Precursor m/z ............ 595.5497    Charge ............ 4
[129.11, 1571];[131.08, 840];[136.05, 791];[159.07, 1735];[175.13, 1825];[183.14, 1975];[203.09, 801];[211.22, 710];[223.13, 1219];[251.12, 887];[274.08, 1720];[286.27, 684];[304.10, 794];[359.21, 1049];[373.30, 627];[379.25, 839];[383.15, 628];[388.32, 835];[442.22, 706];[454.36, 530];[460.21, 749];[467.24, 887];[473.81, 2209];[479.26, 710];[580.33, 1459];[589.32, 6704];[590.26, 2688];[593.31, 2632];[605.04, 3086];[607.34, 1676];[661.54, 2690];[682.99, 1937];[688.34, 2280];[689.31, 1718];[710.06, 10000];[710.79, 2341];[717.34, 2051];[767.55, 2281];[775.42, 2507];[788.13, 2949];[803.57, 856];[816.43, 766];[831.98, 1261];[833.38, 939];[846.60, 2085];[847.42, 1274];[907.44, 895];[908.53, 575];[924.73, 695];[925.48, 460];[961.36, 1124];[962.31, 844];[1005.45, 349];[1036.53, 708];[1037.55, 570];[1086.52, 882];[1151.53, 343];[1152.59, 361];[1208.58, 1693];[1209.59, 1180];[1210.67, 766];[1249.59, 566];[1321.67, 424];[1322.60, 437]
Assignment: RMATEVSADPLGDEWKGYVVR
Confidence in the match: confident
PTMs: none
Intensity explained: 63%
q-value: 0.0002
Protein match: 40S ribosomal protein S6 (rps6.L, Q7ZYU0)
Order taken from the database: R1-A3, W15-K16, G17-Y18
Assignments:
175.13 → y1
274.08 → y2
373.30 → y3
593.31 → y5
907.44 → y7
454.36 → y7²⁺
1036.53 → y8
1151.53 → y9
1208.58 → y10
605.04 → y10²⁺
1321.67 → y11
661.54 → y11²⁺
710.06 → y12²⁺
473.81 → y12³⁺
767.55 → y13²⁺
846.60 → y15²⁺
359.21 → b3
460.21 → b4
589.32 → b5
688.34 → b6
775.42 → b7
388.32 → b7²⁺
961.36 → b9
442.22 → b4-H2O
129.11 → a1
136.05 → imm Y
159.07 → imm W
590.26 → b5+i
908.53 → y7+i
962.31 → b9+i
1209.59 → y10+i
1322.60 → y11+i

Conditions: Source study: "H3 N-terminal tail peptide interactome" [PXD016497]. Material from Xenopus laevis was analysed. Sample conditions: material: egg extract; extract: biotinylated H3.3 N-terminal tail peptide pull-down, streptavidin beads. The protease used was trypsin. Fragmentation: HCD; instrument: Orbitrap Fusion. The fragment scans are low resolution (about ±0.5 m/z).